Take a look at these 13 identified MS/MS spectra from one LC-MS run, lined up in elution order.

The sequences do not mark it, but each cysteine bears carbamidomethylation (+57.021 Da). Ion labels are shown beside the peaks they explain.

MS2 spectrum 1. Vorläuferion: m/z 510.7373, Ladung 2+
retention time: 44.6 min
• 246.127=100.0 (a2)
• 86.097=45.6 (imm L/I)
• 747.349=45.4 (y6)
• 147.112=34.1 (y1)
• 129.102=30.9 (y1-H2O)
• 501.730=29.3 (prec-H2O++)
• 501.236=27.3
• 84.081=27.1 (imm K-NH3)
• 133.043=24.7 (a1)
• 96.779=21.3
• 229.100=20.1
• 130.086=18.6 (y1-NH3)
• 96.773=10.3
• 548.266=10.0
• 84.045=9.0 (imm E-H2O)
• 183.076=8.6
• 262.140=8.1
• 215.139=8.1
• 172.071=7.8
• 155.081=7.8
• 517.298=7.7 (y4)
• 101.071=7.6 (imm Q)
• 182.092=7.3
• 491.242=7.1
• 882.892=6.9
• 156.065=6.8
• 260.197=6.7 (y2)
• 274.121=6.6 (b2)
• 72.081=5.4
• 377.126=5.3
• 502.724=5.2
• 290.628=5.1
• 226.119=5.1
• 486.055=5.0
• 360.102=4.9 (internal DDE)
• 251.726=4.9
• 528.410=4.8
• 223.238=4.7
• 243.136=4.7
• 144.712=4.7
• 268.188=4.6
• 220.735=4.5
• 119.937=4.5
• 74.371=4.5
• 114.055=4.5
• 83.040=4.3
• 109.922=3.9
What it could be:
1) CLDDEQIK - strong

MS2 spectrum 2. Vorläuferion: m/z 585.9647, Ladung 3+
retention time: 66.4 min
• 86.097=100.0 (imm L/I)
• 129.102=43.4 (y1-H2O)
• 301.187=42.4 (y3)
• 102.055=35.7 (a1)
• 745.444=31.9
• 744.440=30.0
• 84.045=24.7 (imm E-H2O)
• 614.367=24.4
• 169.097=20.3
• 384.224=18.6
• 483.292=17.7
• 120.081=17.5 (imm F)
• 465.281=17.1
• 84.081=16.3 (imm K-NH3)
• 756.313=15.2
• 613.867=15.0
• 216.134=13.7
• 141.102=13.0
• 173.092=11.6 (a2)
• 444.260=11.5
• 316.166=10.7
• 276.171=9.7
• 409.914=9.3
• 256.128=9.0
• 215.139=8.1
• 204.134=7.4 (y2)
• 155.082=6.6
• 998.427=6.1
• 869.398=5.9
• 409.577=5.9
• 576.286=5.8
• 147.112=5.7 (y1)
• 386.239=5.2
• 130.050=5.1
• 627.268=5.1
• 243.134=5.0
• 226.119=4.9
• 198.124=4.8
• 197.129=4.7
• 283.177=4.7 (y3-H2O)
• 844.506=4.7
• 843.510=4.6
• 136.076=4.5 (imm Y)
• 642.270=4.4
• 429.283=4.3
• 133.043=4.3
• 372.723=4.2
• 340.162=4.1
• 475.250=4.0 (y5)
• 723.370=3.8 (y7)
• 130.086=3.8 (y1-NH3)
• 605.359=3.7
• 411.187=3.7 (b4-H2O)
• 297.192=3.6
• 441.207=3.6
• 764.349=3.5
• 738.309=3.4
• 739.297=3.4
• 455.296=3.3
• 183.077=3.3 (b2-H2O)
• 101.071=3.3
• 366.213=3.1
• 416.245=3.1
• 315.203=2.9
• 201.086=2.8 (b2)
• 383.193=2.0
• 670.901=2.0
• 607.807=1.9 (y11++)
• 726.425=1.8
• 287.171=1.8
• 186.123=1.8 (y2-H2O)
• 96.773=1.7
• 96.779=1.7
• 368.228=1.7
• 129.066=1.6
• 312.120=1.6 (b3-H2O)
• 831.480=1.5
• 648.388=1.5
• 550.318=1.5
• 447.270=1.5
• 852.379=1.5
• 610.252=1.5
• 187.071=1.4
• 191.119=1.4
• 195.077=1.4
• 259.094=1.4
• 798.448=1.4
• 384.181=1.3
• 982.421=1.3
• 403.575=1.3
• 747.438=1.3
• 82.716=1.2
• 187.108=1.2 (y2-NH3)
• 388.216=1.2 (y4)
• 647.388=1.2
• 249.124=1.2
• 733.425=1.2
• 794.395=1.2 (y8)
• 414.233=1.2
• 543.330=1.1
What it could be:
1) EAEVLKYEAFTSSPGK - very strong
Probable second peptide in the scan: NPQTGEEIEIPASKVPAFKPGK, 4+, precursor 585.07. Ions: 340.162: b3 | 429.283: y4 | 441.207: b4 | 647.388: y6 | 744.440: y7 | 756.313: b7 | 843.510: y8 | 869.398: b8

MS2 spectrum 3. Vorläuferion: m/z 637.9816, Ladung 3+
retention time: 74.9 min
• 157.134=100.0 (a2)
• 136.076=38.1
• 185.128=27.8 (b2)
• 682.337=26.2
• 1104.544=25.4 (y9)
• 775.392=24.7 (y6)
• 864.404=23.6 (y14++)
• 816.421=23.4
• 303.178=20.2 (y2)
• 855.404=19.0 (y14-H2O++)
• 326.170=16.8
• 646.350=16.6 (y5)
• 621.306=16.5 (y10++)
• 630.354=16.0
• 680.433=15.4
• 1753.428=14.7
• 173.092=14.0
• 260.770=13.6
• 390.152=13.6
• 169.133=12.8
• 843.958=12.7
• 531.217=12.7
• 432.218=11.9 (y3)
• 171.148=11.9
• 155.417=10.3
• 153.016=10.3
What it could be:
1) AIEIDEHDTLETIEQR - strong

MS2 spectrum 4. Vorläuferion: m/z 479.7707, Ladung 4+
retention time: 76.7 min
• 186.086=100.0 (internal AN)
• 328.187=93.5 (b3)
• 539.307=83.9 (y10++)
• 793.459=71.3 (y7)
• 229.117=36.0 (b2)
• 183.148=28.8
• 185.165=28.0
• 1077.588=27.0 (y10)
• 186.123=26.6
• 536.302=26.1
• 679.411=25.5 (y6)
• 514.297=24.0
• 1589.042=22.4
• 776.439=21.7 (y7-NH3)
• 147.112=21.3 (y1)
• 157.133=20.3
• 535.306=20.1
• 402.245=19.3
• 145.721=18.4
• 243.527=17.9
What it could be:
1) LDVIGNNIANVNTVGFKK - strong

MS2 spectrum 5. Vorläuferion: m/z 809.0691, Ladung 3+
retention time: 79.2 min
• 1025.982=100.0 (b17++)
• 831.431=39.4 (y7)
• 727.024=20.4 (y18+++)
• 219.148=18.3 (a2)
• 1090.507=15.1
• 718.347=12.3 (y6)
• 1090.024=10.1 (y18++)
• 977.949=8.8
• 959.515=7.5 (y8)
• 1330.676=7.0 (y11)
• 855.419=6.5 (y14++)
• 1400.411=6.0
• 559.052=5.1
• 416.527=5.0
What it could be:
1) FVKPEDSYEELEKLTNQAER - strong

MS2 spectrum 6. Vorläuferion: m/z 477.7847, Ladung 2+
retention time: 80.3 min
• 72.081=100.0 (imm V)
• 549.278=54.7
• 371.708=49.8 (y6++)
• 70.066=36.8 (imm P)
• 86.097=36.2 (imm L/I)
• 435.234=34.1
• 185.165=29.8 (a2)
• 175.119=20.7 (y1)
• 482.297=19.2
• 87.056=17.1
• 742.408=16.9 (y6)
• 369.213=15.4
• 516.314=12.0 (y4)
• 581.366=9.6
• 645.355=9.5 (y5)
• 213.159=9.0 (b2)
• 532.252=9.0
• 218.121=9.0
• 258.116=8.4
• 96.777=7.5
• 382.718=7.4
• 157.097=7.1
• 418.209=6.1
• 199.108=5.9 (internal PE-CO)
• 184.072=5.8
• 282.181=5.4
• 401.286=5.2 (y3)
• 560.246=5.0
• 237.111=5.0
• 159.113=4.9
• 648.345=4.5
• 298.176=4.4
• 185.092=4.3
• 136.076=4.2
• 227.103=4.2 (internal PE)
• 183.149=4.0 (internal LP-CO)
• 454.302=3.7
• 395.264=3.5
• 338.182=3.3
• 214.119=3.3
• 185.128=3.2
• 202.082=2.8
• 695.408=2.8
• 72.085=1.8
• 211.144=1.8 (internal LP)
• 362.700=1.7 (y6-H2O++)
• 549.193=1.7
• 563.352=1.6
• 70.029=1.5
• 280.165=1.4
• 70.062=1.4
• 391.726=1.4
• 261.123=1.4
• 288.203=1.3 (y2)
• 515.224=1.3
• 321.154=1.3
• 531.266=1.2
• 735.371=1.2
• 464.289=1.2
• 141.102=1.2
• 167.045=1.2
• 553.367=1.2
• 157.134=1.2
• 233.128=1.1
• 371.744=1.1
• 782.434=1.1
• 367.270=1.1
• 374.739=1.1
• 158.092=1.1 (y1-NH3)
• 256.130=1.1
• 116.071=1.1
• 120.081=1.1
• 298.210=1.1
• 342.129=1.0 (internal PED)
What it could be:
1) VLPEDLLR - very strong
Probable second peptide in the scan: SPIALVNSVNPYR, 3+, precursor 477.26. Ions: 185.092: b2 | 298.176: b3 | 338.182: y2 | 369.213: b4 | 435.234: y3 | 482.297: b5 | 549.278: y4 | 581.366: b6 | 648.345: y5 | 695.408: b7 | 782.434: b8

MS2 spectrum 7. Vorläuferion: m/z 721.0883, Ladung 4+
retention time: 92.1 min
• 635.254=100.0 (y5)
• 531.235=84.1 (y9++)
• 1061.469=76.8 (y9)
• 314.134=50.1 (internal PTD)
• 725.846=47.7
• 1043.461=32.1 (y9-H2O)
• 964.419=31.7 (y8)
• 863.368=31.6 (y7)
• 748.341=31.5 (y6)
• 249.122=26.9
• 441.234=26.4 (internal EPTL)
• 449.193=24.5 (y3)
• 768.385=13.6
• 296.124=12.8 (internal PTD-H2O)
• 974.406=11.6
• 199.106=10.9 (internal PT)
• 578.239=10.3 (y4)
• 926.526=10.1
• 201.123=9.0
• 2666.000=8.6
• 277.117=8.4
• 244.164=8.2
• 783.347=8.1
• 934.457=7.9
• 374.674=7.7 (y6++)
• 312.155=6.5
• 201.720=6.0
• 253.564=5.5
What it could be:
1) GEPTLELNDKGGYFDLAPTDLGENCR - strong

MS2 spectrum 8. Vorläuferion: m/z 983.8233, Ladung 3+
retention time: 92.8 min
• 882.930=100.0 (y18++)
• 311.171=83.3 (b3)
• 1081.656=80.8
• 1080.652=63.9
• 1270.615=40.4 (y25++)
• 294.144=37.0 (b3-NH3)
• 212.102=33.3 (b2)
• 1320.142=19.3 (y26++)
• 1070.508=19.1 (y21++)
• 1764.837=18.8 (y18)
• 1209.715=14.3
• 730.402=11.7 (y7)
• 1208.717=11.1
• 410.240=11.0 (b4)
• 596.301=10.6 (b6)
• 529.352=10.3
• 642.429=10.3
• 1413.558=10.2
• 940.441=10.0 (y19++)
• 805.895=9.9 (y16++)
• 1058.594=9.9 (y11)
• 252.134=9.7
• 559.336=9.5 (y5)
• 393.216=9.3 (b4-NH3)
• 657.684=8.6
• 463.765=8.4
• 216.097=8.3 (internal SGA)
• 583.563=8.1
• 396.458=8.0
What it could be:
1) NPVVGETIFIDPGHGDQDSGAIGNGLLEK - strong

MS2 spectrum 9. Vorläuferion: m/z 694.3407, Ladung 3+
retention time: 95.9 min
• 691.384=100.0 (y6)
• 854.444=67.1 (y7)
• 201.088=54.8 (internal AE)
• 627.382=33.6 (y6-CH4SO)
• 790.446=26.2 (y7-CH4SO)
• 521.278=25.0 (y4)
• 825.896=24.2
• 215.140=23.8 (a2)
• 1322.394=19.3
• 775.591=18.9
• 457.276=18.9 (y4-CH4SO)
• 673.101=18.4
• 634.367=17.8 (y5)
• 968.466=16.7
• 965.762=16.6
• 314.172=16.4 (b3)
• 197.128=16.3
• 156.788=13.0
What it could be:
1) ELAEIAGVDAEEYGLNM[+15.9949]LK - strong

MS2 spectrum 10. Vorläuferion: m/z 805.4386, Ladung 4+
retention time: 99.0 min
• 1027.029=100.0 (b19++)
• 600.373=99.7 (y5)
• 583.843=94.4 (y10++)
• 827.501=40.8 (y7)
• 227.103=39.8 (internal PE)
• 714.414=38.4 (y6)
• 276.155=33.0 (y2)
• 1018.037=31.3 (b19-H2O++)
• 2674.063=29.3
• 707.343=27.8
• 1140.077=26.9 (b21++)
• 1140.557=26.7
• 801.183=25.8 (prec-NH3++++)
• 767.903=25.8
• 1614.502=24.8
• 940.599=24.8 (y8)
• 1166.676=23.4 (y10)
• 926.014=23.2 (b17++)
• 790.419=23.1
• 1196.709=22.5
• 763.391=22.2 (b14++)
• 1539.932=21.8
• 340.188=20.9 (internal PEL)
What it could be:
1) ELGQDKADIFSAHLLVLSDPELLNPVKEK - strong

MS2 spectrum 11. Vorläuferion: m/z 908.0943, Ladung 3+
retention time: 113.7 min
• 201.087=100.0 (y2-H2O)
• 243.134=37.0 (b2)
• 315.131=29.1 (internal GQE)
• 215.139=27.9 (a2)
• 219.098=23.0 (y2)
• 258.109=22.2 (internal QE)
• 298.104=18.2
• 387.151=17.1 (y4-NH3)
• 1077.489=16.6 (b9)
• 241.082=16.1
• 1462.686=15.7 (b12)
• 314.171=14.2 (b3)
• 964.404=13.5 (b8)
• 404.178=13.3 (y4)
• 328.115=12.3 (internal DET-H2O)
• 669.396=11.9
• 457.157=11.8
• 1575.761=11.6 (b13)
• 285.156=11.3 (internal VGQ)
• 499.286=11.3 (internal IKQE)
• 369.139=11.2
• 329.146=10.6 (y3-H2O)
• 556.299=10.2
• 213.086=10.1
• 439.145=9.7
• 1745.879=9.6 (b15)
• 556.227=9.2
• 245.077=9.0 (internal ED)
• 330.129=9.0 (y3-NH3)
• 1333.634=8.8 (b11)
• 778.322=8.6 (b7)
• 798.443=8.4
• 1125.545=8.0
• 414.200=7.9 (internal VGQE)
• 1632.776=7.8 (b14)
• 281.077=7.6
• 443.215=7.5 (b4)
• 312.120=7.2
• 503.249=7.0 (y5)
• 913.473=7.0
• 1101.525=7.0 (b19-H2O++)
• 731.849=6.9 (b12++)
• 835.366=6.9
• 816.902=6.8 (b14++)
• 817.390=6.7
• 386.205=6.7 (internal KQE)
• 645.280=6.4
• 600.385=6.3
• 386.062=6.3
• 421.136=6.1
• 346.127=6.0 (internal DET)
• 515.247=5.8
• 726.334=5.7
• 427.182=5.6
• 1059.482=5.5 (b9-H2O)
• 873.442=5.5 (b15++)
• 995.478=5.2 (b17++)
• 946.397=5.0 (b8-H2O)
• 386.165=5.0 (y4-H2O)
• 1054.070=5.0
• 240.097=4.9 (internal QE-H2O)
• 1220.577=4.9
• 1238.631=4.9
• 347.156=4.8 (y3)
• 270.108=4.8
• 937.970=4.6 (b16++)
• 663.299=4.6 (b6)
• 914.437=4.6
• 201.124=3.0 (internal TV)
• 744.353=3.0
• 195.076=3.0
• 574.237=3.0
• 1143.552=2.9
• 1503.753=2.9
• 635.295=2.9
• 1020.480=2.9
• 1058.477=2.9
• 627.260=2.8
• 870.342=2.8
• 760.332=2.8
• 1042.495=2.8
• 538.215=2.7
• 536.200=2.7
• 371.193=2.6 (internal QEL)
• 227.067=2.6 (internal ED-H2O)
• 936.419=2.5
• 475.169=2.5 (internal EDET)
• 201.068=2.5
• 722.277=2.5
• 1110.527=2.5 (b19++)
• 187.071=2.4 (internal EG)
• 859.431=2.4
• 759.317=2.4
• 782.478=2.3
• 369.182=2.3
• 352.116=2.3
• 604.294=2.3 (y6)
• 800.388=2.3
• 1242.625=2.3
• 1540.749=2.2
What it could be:
1) LEAEGYDWIKQELGIEDETVGQEA - very strong

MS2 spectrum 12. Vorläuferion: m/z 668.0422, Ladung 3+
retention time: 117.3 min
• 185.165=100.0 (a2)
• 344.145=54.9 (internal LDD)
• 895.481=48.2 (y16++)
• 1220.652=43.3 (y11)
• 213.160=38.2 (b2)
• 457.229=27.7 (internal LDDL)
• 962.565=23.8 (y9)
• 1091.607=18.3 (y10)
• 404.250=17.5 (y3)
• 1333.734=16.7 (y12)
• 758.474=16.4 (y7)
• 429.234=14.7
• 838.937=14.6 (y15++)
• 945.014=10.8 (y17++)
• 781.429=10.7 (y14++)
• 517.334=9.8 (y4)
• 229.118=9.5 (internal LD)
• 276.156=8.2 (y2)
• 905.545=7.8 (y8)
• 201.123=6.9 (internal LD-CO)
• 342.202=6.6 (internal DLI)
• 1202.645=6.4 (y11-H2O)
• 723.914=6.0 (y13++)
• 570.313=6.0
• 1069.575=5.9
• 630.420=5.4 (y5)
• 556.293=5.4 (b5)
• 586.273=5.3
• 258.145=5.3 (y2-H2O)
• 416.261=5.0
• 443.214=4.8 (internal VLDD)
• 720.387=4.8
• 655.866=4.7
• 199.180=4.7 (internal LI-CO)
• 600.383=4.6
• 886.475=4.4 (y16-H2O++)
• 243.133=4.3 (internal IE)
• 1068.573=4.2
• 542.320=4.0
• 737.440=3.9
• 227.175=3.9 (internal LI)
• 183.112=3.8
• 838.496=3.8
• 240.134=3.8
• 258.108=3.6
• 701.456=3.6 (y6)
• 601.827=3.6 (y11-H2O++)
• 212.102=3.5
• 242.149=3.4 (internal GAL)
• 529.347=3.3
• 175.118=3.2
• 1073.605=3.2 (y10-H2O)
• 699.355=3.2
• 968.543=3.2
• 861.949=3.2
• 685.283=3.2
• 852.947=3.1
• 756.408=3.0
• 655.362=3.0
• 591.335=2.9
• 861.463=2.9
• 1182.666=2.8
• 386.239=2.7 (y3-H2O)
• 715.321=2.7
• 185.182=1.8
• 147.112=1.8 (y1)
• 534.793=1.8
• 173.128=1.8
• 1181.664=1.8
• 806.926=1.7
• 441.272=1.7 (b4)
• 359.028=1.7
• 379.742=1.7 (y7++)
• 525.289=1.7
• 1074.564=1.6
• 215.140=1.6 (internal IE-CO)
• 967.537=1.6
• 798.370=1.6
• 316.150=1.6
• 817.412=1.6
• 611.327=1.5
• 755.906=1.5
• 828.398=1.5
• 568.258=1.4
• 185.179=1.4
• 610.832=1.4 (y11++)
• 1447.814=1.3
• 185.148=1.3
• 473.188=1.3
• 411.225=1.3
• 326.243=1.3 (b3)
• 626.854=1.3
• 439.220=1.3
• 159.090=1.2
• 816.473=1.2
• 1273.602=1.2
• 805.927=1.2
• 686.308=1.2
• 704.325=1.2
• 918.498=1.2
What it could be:
1) IVLDDLIEEGFGALIKEK - very strong
Probable second peptide in the scan: NSQDGISLIQTAEGALTETHAILQR, 4+, precursor 667.35. Ions: 175.118: y1 | 416.261: y3 | 529.347: y4 | 600.383: y5 | 737.440: y6 | 967.537: y8 | 1068.573: y9 | 1181.664: y10

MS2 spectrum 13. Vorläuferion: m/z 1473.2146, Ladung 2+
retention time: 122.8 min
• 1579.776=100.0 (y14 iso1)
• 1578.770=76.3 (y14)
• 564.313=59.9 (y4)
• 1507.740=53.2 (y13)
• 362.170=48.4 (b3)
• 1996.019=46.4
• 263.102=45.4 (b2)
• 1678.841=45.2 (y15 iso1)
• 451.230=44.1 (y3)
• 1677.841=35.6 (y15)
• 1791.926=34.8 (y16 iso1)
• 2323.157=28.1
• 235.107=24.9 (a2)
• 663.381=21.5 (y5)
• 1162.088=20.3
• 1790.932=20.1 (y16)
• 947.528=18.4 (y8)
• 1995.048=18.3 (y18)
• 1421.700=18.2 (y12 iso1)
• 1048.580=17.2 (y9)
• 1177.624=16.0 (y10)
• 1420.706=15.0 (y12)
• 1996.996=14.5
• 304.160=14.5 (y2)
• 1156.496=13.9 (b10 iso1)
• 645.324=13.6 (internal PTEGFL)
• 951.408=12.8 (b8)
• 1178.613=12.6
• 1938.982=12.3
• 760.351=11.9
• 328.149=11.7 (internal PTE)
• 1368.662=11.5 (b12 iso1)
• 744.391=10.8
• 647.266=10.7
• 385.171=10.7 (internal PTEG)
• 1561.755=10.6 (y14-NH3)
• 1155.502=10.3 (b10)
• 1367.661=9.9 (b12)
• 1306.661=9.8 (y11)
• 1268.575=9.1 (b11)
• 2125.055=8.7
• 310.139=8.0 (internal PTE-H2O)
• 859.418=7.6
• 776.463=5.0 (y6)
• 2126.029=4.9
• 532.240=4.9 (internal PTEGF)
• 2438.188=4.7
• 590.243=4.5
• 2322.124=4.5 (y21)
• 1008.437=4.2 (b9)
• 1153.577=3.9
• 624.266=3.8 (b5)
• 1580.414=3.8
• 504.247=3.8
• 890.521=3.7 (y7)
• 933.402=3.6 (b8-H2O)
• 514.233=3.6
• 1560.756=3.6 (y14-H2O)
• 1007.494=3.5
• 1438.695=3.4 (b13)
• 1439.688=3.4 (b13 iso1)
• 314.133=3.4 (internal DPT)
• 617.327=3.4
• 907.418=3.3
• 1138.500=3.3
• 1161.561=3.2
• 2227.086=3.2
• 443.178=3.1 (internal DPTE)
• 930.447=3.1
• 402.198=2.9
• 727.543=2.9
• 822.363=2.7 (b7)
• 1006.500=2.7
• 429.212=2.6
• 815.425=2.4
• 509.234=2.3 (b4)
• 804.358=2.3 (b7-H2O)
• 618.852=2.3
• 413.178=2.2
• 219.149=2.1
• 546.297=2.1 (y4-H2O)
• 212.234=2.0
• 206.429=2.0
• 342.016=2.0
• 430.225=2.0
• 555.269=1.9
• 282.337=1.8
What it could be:
1) DFVFDPTEGFLVASNEETGNLVLFER - very strong

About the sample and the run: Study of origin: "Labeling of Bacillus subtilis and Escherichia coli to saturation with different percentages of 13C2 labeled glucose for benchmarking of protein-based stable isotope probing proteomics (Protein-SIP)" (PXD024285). The study covers Escherichia coli and Bacillus subtilis subsp. subtilis 6051-HGW. Cell pellets lysed in SDS/DTT buffer at 95 °C, FASP tryptic digestion; 400-800 ng peptides on C18 precolumn and 50 cm PepMap C18 column, 140 min gradient, Q Exactive Plus, MS1 resolution 70,000, data-dependent MS/MS. Experimental condition: strain: ATCC 6051; material: cells; medium: Bacillus minimal medium with glucose; treatment: glucose-2-13C labeling; dose: 0% 13C2 glucose (natural abundance). The sample was digested using trypsin. Measured on Q Exactive Plus (HCD).